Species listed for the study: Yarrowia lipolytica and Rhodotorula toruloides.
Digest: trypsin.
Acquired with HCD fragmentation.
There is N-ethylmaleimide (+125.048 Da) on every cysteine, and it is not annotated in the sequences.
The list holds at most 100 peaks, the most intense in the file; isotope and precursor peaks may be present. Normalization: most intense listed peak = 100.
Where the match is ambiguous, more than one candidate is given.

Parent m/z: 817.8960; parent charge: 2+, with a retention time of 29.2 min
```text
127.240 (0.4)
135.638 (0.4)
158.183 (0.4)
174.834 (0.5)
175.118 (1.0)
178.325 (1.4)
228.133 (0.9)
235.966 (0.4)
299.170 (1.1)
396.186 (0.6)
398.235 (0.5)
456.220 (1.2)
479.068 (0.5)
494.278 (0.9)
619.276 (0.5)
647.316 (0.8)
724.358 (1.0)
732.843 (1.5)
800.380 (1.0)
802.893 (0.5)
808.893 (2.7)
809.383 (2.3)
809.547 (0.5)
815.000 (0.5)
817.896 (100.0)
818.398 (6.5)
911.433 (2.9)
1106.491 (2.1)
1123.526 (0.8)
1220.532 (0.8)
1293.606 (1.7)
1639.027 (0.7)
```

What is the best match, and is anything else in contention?
GIGAVNPDSSNEYRR
Chance of being right: 0.99

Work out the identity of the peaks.
175.118 is y1 | 228.133 is b3 | 299.170 is b4 | 398.235 is b5 | 456.220 is y7++ | 494.278 is y3 | 619.276 is y10++ | 724.358 is b8 | 732.843 is y13++ | 808.893 is precursor-H2O++ | 809.383 is precursor-NH3++ | 817.896 is precursor++ | 818.398 is precursor++ 13C | 911.433 is y7 | 1106.491 is y9-NH3 | 1123.526 is y9 | 1220.532 is y10-NH3

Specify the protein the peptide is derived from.
tRNA (guanine(37)-N1)-methyltransferase (FGENESH: predicted gene_9.475, A0A0K3CK22, Rhodotorula toruloides), residues 42 to 56.